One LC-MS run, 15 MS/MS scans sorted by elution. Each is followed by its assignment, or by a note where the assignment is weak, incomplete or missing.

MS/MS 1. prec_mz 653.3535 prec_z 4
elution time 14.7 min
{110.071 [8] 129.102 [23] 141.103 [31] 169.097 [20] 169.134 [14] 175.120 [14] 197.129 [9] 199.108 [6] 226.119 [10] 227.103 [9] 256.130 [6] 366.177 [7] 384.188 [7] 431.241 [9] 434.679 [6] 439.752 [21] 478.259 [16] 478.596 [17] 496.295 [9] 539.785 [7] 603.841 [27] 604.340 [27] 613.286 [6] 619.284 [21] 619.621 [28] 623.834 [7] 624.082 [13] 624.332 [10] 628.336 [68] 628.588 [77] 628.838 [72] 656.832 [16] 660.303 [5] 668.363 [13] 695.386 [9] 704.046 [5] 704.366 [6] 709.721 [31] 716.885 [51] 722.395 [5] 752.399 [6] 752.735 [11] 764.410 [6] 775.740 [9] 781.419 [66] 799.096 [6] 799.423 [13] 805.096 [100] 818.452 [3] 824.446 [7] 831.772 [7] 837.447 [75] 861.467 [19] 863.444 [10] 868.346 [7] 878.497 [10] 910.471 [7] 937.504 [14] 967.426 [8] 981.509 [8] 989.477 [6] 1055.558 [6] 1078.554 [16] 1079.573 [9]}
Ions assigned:
175.120	y(1) +R
878.497	y(7)
439.752	y(7)^2
496.295	y(8)^2 +I
603.841	y(10)^2 +SQ
668.363	y(11)^2 +E
716.885	y(12)^2 +P
478.259	y(12)^3
824.446	y(14)^2 +SK
937.504	y(16)^2 +PE
709.721	y(18)^3 +PR
752.399	y(19)^3 +Q
781.419	y(20)^3 +S
805.096	y(21)^3 +A
837.447	y(22)^3 +P
628.336	y(22)^4
197.129	b(2) +VP
764.410	y(6)-17
861.467	y(7)-17
431.241	y(7)-17^2
1055.558	y(18)-17^2
628.838	b(12)-18^2
169.134	a(2)
141.103	internal PA-28
169.097	internal PA
199.108	internal PE-28
226.119	internal QP
227.103	internal PE
256.130	internal PAS
384.188	internal PASQ
695.386	internal PRPESK
478.596	y(12)^3 iso1
604.340	y(10)^2 iso1
628.588	y(22)^4 iso1
752.735	y(19)^3 iso1
Proposed peptides:
1. VPASQPRPESKPESQIPPQRPQR via the M+1 peak, 0.90
Protein's organism: Homo sapiens

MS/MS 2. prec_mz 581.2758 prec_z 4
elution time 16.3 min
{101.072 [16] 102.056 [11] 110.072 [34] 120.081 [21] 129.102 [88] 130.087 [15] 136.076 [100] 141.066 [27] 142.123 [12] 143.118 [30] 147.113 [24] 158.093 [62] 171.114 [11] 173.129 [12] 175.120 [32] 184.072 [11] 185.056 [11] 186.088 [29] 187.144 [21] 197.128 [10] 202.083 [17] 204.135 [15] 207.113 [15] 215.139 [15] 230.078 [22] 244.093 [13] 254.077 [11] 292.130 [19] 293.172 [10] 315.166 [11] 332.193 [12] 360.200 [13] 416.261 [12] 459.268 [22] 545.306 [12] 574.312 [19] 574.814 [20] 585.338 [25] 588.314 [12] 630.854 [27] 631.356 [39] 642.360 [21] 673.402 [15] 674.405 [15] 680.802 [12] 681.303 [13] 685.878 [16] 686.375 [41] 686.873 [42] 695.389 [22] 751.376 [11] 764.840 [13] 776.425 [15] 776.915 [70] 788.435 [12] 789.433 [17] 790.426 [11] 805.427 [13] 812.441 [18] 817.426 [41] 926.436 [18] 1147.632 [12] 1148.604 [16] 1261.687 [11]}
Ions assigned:
147.113	y(1) +K
204.135	y(2) +G
332.193	y(3) +Q
585.338	y(6) +PGV
293.172	y(6)^2
642.360	y(7) +G
805.427	y(8) +Y
926.436	y(17)^2
230.078	b(2) +ND
129.102	y(1)-18
130.087	y(1)-17
315.166	y(3)-17
202.083	a(2)
244.093	internal DAG
101.072	imm. Q
102.056	imm. E
136.076	imm. Y
Proposed peptides:
1. NDAGIDSTNN[+0.9840]KKEEYGPGVQGK, 0.45
2. NDAGIDSTN[+0.9840]NKKEEYGPGVQGK, 0.40
Too few site-determining ions to place the modification firmly.
Protein's organism: Homo sapiens

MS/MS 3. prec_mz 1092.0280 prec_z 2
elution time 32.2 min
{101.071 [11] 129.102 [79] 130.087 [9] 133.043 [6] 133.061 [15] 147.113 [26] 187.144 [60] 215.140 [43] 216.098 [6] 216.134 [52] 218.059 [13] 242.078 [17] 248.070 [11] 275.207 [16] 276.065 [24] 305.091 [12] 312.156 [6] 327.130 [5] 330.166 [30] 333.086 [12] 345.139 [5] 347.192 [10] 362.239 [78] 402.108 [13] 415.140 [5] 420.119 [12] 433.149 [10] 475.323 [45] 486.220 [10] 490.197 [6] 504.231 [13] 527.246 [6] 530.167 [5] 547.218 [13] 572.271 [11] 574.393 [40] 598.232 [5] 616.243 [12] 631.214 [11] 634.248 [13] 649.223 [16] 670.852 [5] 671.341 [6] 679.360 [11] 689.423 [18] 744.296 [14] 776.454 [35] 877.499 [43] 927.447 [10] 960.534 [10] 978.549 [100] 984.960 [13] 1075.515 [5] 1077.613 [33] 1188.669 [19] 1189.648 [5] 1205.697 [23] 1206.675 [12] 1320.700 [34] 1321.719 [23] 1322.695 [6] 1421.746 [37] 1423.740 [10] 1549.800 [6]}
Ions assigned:
147.113	y(1) +K
275.207	y(2) +K
362.239	y(3) +S
475.323	y(4) +I
574.393	y(5) +V
689.423	y(6) +D
776.454	y(7) +S
877.499	y(8) +T
978.549	y(9) +T
1077.613	y(10) +V
1320.700	y(12) +DQ
1421.746	y(13) +T
1549.800	y(14) +Q
927.447	y(17)^2 +C[+57.0215]GS
984.960	y(18)^2 +D
215.140	b(2) +TL
330.166	b(3) +D
490.197	b(4) +C[+57.0215]
547.218	b(5) +G
634.248	b(6) +S
129.102	y(1)-18
130.087	y(1)-17
960.534	y(9)-18
312.156	b(3)-18
616.243	b(6)-18
744.296	b(7)-18
187.144	a(2)
216.098	internal SQ
216.134	internal SK
218.059	internal C[+57.0215]G
248.070	internal DC[+57.0215]-28
276.065	internal DC[+57.0215]
305.091	internal C[+57.0215]GS
327.130	internal QTD-18
333.086	internal DC[+57.0215]G
345.139	internal QTD
420.119	internal DC[+57.0215]GS
433.149	internal C[+57.0215]GSQ
101.071	imm. Q
133.043	imm. C(cam)
Proposed peptides:
1. TLDC[+57.0215]GSQTDQVTTSDVISKK, 0.99
Protein's organism: Homo sapiens

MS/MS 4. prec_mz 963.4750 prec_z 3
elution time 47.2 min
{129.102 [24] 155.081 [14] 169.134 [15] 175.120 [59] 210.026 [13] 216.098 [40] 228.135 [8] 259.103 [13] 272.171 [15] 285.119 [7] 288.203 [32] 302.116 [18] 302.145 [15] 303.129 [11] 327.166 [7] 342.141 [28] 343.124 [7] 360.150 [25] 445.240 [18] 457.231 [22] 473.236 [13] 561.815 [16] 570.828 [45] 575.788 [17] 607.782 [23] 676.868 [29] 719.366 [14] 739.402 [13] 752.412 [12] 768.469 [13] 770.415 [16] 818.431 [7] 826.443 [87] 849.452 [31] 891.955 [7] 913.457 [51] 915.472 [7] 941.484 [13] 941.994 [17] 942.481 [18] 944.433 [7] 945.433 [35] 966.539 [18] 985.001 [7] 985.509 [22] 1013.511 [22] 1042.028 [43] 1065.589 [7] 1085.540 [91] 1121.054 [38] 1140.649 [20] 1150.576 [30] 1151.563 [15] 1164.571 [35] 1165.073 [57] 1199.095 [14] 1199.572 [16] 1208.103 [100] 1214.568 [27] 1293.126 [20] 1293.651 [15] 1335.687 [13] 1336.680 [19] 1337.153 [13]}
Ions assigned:
175.120	y(1) +R
288.203	y(2) +L
768.469	y(7)
1140.649	y(10) +SER
570.828	y(10)^2
676.868	y(12)^2 +PD
826.443	y(15)^2 +PTT
941.484	y(17)^2 +TE
985.001	y(18)^2 +S
1013.511	y(19)^2 +G
1042.028	y(20)^2 +G
1085.540	y(21)^2 +S
1121.054	y(22)^2 +A
1164.571	y(23)^2 +S
1208.103	y(24)^2 +S
1293.126	y(26)^2 +GI
216.098	b(2) +TN
303.129	b(3) +S
360.150	b(4) +G
473.236	b(5) +I
561.815	y(10)-18^2
1335.687	y(12)-17
1199.095	y(24)-18^2
1199.572	y(24)-17^2
285.119	b(3)-18
342.141	b(4)-18
343.124	b(4)-17
445.240	a(5)
259.103	internal NSG
941.994	y(17)^2 iso1
985.509	y(18)^2 iso1
1165.073	y(23)^2 iso1
1336.680	y(12)-17 iso1
Proposed peptides:
1. TNSGISSASGGSTEPTTPDSERPAQALLR via the M+1 peak, 0.90
Protein's organism: Homo sapiens

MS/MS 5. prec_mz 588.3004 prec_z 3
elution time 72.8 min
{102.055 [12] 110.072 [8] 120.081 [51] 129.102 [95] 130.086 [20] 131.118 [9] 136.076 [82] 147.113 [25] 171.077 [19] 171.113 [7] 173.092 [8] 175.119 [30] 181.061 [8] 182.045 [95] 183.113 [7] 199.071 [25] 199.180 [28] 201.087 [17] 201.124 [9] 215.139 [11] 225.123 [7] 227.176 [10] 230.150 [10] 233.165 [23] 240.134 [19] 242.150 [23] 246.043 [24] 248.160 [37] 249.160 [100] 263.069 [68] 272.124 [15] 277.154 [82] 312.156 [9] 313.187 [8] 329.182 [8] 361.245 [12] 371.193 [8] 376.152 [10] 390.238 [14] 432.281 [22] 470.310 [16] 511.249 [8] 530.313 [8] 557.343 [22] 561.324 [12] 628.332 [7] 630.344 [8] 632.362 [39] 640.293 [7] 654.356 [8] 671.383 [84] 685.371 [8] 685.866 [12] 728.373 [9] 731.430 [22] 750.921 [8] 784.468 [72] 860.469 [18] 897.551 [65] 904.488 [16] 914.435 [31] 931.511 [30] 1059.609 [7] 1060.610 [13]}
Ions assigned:
147.113	y(1) +K
248.160	y(2) +T
361.245	y(3) +L
432.281	y(4) +A
561.324	y(5) +E
632.362	y(6) +A
731.430	y(7) +V
860.469	y(8) +E
931.511	y(9) +A
1059.609	y(10) +K
630.344	y(12)^2 +AE
750.921	y(14)^2 +LQ
263.069	b(2) +DM[+15.9949]
376.152	b(3) +L
129.102	y(1)-18
130.086	y(1)-17
230.150	y(2)-18
685.371	y(13)-18^2
685.866	y(13)-17^2
199.071	b(2)-64
312.156	b(3)-64
511.249	b(5)-64
640.293	b(6)-64
272.124	internal AEA
313.187	internal LQA
329.182	internal AEK
371.193	internal AEVA
102.055	imm. E
Proposed peptides:
1. DM[+15.9949]LQAEKAEVAEALTK, 0.99

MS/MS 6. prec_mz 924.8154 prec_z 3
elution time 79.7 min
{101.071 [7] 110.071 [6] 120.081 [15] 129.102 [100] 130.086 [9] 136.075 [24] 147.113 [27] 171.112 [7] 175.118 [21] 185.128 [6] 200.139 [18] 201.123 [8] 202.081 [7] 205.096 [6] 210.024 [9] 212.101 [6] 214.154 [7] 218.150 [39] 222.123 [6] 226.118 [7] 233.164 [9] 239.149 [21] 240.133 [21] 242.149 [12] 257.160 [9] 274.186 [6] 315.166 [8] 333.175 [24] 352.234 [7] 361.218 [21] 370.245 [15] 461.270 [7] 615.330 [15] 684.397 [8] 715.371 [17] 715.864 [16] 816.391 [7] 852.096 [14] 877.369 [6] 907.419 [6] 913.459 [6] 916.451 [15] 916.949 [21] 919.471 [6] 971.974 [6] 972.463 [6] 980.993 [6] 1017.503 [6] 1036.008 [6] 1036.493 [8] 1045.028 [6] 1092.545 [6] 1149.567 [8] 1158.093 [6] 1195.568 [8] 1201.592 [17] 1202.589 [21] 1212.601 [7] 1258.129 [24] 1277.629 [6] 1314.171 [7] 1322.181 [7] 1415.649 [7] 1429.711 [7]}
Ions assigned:
147.113	y(1) +K
218.150	y(2) +A
333.175	y(3) +D
461.270	y(4) +K
615.330	y(11)^2
1429.711	y(13) +AE
715.371	y(13)^2
816.391	y(15)^2 +SD
916.451	y(17)^2 +SI
1158.093	y(21)^2
1201.592	y(22)^2 +S
1258.129	y(23)^2 +I
1322.181	y(24)^2 +Q
257.160	b(2) +KQ
370.245	b(3) +I
684.397	b(6) +SNL
1277.629	b(23)^2
129.102	y(1)-18
130.086	y(1)-17
200.139	y(2)-18
201.123	y(2)-17
315.166	y(3)-18
971.974	y(18)-17^2
1036.008	y(19)-17^2
1092.545	y(20)-17^2
1149.567	y(21)-17^2
239.149	b(2)-18
240.133	b(2)-17
120.081	b(2)-18^2
352.234	b(3)-18
185.128	internal AL
202.081	internal SN
214.154	internal QI-28
242.149	internal QI
101.071	imm. Q
916.949	y(17)^2 iso1
Proposed peptides:
1. KQISNLQQSISDAEQRGENALKDAK via the M+1 peak, 0.90
Protein's organism: Homo sapiens

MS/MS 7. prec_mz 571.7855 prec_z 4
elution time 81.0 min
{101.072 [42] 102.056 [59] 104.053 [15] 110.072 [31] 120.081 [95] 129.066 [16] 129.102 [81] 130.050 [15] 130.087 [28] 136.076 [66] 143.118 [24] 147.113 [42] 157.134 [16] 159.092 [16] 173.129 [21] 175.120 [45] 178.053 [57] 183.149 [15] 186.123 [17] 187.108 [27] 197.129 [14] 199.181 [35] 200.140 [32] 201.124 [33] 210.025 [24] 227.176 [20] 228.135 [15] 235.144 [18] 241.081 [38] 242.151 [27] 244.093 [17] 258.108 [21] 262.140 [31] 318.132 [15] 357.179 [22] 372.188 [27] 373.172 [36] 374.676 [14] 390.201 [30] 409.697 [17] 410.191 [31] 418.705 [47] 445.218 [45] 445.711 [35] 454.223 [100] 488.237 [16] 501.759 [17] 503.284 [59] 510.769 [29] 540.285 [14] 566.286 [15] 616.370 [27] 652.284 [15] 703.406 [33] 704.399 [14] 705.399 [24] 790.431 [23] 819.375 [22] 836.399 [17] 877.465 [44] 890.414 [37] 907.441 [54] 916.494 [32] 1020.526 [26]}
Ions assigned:
147.113	y(1) +K
262.140	y(2) +D
390.201	y(3) +Q
503.284	y(4) +L
616.370	y(5) +L
703.406	y(6) +S
790.431	y(7) +S
877.465	y(8) +S
652.284	b(5)
836.399	b(7) +LA
418.705	b(7)^2
907.441	b(8) +A
454.223	b(8)^2
1020.526	b(9) +L
510.769	b(9)^2
129.102	y(1)-18
130.087	y(1)-17
372.188	y(3)-18
373.172	y(3)-17
318.132	b(5)-17^2
374.676	b(6)-17^2
819.375	b(7)-17
409.697	b(7)-18^2
410.191	b(7)-17^2
890.414	b(8)-17
445.218	b(8)-18^2
445.711	b(8)-17^2
501.759	b(9)-18^2
566.286	b(10)-17^2
101.072	a(1)
173.129	internal SL-28
199.181	internal LL-28
201.124	internal SL
227.176	internal LL
242.151	internal LQ
244.093	internal QD
258.108	internal QE
357.179	internal LQD
102.056	imm. E
110.072	imm. H
Proposed peptides:
1. QHRDDLAALQEESSSLLQDK via the M+1 peak, 0.90
Protein's organism: Homo sapiens

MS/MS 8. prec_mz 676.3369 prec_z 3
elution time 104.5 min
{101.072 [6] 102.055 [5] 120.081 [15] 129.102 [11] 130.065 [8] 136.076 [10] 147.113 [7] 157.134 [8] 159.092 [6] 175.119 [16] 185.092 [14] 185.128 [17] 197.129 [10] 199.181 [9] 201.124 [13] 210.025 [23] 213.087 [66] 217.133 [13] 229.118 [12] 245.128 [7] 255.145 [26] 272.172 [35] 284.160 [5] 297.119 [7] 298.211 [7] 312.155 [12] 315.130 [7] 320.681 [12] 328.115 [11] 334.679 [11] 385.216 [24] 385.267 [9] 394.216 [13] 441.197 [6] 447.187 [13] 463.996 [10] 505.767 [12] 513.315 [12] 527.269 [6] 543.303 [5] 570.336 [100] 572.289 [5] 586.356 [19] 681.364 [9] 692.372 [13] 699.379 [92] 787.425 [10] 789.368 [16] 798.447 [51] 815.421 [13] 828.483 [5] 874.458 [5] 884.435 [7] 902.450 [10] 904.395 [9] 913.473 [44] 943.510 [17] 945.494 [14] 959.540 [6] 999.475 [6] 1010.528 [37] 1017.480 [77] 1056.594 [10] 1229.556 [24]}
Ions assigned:
175.119	y(1) +R
272.172	y(2) +P
513.315	y(4) +QL
570.336	y(5) +G
699.379	y(6) +E
798.447	y(7) +V
913.473	y(8) +D
1010.528	y(9) +P
505.767	y(9)^2
229.118	b(2) +LD
385.216	b(3) +R
334.679	b(5)^2 +WP
815.421	b(6) +F
902.450	b(7) +S
1017.480	b(8) +D
1229.556	b(10) +PD
255.145	y(2)-17
681.364	y(6)-18
884.435	b(7)-18
999.475	b(8)-18
201.124	a(2)
787.425	a(6)
874.458	a(7)
185.092	internal DP-28
213.087	internal DP
217.133	internal PF-28
245.128	internal PF
297.119	internal EGQ-18
312.155	internal PDV
315.130	internal EGQ
328.115	internal DPD
441.197	internal PDVE
447.187	internal PFSD
101.072	imm. Q
102.055	imm. E
120.081	imm. F
159.092	imm. W
Proposed peptides:
1. LDRWPFSDPDVEGQLPR, 0.99
Protein's organism: Homo sapiens

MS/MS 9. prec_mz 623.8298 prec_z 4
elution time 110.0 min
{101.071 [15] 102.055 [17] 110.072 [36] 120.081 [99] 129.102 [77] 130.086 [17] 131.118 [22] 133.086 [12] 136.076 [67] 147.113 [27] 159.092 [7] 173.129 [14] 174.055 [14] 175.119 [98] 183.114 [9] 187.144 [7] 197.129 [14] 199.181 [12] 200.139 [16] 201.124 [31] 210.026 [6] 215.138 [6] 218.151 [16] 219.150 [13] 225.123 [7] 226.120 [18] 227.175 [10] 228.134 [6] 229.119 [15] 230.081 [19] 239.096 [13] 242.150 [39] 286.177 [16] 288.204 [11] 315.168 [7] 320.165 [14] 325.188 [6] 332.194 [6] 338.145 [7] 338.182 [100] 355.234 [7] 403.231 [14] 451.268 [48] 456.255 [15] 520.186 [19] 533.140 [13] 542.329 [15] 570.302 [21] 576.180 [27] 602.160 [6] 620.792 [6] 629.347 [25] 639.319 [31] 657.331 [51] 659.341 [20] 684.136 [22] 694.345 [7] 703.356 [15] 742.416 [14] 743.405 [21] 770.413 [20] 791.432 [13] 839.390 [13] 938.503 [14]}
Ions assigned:
147.113	y(1) +K
218.151	y(2) +A
938.503	y(8)
456.255	b(4)
570.302	b(5) +N
657.331	b(6) +S
770.413	b(7) +L
129.102	y(1)-18
130.086	y(1)-17
200.139	y(2)-18
201.124	y(2)-17
639.319	b(6)-18
320.165	b(6)-18^2
742.416	a(7)
315.168	internal NSL
101.071	imm. Q
102.055	imm. E
110.072	imm. H
Proposed peptides:
1. REAVNSLQEELANVQDHLNLAK via the M+1 peak, 0.90
Protein's organism: Homo sapiens

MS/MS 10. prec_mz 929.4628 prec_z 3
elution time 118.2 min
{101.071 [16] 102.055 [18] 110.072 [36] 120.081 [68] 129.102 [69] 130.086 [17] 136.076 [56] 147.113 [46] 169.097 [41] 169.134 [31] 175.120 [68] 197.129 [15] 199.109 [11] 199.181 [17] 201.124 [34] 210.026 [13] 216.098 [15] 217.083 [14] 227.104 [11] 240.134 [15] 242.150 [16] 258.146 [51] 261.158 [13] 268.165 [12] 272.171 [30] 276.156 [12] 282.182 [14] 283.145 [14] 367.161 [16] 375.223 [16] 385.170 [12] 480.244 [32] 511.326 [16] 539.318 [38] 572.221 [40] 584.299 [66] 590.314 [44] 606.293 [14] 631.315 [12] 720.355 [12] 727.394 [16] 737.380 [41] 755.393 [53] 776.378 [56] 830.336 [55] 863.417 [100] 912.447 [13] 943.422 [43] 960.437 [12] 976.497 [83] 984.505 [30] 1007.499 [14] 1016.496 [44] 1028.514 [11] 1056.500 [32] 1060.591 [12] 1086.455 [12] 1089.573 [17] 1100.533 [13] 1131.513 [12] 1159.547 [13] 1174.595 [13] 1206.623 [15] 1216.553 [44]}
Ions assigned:
147.113	y(1) +K
276.156	y(2) +E
375.223	y(3) +V
590.314	y(5) +SQ
776.378	y(7) +GE
863.417	y(8) +S
976.497	y(9) +L
1089.573	y(10) +L
1016.496	y(20)^2
217.083	b(2) +SE
385.170	b(4) +PA
755.393	b(8)
129.102	y(1)-18
130.086	y(1)-17
258.146	y(2)-18
984.505	y(20)-64^2
1007.499	y(20)-18^2
367.161	b(4)-18
480.244	b(5)-18
737.380	b(8)-18
727.394	a(8)
268.165	internal GLP
282.182	internal PAL
539.318	internal PALSGL
101.071	imm. Q
102.055	imm. E
Proposed peptides:
1. SEPALSGLPPATM[+15.9949]GSGDLLLSGESQVEK, 0.90
Protein's organism: Homo sapiens

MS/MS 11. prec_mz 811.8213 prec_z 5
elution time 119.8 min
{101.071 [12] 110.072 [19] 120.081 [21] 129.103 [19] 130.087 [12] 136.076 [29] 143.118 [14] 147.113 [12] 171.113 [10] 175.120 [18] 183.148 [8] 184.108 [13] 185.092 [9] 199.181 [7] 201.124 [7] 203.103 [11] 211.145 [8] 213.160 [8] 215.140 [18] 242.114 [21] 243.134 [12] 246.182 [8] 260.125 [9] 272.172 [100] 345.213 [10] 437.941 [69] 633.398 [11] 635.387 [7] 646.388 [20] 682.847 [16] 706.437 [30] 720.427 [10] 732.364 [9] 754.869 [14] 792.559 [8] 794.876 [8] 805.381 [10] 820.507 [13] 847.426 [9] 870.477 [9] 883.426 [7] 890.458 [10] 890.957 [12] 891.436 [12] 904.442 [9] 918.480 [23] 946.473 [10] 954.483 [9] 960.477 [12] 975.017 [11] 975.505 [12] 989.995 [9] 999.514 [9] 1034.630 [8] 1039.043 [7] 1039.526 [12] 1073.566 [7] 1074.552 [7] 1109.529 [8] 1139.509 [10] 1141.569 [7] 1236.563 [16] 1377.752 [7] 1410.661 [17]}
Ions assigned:
175.120	y(1) +R
646.388	y(6)
870.477	y(8) +SH
999.514	y(9) +E
682.847	y(12)^2 +HDL
890.458	y(16)^2
954.483	y(17)^2 +Q
989.995	y(18)^2 +A
171.113	b(2) +VA
635.387	b(6)
918.480	b(16)^2
975.017	b(17)^2 +L
1039.043	b(18)^2 +Q
1074.552	b(19)^2 +A
143.118	a(2)
101.071	imm. Q
110.072	imm. H
890.957	y(16)^2 iso1
Proposed peptides:
1. VALTHLTLDLEERSQELQAQSSQIHDLESHSTVLAR, 0.90
Protein's organism: Homo sapiens

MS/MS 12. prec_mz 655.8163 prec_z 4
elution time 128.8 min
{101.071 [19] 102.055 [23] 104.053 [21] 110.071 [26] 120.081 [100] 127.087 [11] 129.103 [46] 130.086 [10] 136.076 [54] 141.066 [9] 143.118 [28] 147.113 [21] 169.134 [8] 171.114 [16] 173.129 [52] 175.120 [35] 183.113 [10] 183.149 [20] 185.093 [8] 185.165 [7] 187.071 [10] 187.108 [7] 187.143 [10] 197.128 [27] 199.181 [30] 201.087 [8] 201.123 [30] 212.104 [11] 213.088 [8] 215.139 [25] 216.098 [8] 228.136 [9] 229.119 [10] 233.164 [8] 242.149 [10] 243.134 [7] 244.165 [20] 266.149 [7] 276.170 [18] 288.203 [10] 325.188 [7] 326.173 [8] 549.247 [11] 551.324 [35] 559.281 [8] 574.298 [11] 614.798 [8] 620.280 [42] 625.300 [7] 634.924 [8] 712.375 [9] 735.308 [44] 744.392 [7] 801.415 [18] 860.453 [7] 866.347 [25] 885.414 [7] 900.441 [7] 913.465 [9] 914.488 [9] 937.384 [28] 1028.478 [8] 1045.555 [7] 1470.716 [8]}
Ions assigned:
175.120	y(1) +R
549.247	y(4) +ENM
620.280	y(5) +A
735.308	y(6) +D
866.347	y(7) +M
937.384	y(8) +A
215.139	b(2) +LT
614.798	b(10)^2
1470.716	b(12) +LE
197.128	b(2)-18
326.173	b(3)-18
187.143	a(2)
101.071	imm. Q
102.055	imm. E
104.053	imm. M
Proposed peptides:
1. LTEVEQERDQLEIVAMDAENMR via the M+1 peak, 0.90
Protein's organism: Homo sapiens

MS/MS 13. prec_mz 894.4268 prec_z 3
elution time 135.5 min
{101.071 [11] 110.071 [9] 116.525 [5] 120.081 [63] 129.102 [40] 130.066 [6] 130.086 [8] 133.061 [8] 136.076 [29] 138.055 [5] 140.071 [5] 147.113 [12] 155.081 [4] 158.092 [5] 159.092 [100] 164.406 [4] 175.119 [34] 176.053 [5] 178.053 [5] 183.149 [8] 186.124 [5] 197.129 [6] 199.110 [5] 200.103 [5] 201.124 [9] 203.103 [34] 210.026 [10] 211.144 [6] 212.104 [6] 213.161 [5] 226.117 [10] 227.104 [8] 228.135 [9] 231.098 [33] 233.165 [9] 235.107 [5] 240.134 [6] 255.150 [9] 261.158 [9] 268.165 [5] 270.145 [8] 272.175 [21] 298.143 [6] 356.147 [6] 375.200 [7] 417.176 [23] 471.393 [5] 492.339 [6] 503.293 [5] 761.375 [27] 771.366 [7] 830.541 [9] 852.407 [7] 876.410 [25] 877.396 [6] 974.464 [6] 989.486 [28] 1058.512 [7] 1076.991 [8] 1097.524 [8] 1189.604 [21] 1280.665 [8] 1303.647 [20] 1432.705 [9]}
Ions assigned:
175.119	y(1) +R
375.200	y(3) +AE
503.293	y(4) +K
761.375	y(6) +EE
876.410	y(7) +D
989.486	y(8) +L
1189.604	y(10) +SL
1303.647	y(11) +N
231.098	b(2) +TE
417.176	b(3) +W
158.092	y(1)-17
203.103	a(2)
201.124	internal SL
228.135	internal VQ
235.107	internal SF
101.071	imm. Q
120.081	imm. F
159.092	imm. W
Proposed peptides:
1. TEWLDSFTGNVQNSLLDEEKAER, 0.90
Protein's organism: Homo sapiens

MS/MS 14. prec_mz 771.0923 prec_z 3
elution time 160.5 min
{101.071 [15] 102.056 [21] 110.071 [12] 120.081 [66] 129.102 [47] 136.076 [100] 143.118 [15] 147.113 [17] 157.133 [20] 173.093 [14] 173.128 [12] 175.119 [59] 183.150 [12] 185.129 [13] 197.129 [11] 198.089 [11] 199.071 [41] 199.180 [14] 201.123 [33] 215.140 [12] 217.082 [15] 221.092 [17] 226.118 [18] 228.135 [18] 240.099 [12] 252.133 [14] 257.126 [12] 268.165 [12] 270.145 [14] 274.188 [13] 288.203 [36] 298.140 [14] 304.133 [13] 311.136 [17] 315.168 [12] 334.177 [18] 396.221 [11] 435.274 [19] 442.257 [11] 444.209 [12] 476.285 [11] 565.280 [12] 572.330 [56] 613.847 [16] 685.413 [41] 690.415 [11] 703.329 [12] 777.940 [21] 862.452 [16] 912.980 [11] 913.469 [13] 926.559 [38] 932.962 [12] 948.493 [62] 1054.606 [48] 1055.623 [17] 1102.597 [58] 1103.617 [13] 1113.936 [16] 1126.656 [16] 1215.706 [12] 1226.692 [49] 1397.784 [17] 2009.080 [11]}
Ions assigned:
175.119	y(1) +R
288.203	y(2) +L
435.274	y(3) +F
572.330	y(4) +H
685.413	y(5) +I
926.559	y(7) +QI
1054.606	y(8) +Q
1226.692	y(10) +TA
613.847	y(10)^2
777.940	y(14)^2
217.082	b(2) +ES
444.209	b(4) +VQ
199.071	b(2)-18
298.140	b(3)-18
102.056	a(1)
315.168	internal SVQ
101.071	imm. Q
110.071	imm. H
120.081	imm. F
Proposed peptides:
1. ESVQQAIASGITAQQIIHFLR via the M+1 peak, 0.90
Protein's organism: Homo sapiens

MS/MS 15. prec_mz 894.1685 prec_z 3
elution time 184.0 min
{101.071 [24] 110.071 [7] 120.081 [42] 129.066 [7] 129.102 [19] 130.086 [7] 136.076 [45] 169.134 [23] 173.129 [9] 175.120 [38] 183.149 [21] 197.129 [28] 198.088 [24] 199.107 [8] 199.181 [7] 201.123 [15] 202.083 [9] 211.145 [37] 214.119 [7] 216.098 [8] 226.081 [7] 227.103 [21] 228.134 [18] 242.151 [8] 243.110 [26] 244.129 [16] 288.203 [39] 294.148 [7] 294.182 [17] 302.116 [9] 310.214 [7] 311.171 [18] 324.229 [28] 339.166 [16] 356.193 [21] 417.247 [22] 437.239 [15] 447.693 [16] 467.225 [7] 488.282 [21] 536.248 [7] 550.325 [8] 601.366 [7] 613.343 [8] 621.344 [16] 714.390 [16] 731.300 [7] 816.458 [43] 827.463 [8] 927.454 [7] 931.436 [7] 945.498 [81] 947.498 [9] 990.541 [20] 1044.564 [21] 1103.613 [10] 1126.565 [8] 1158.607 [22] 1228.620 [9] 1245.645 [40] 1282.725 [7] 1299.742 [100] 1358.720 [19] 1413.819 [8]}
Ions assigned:
175.120	y(1) +R
613.343	y(5)
714.390	y(6) +T
990.541	y(8) +YL
1103.613	y(9) +L
1299.742	y(11) +PV
243.110	b(2) +QN
356.193	b(3) +L
1282.725	y(11)-17
226.081	b(2)-17
339.166	b(3)-17
467.225	b(4)-17
101.071	a(1)
310.214	internal IPV
324.229	internal PLI
437.239	internal PEPL
550.325	internal PEPLI
110.071	imm. H
120.081	imm. F
136.076	imm. Y
Proposed peptides:
1. QNLQSFPEPLIIPVLYLTSLTHR via the M+1 peak, 0.90
Protein's organism: Homo sapiens

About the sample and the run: Sample origin: Homo sapiens. Centrosomes purified from human material in two independent preparations; proteins analysed by nanoLC-MS/MS on a Q Exactive. Recorded for this sample: material: purified centrosomes; extract: centrosome fraction; method: nanoLC-MS/MS, Q Exactive. Proteolysis was carried out with trypsin. Fragmentation was carried out by HCD.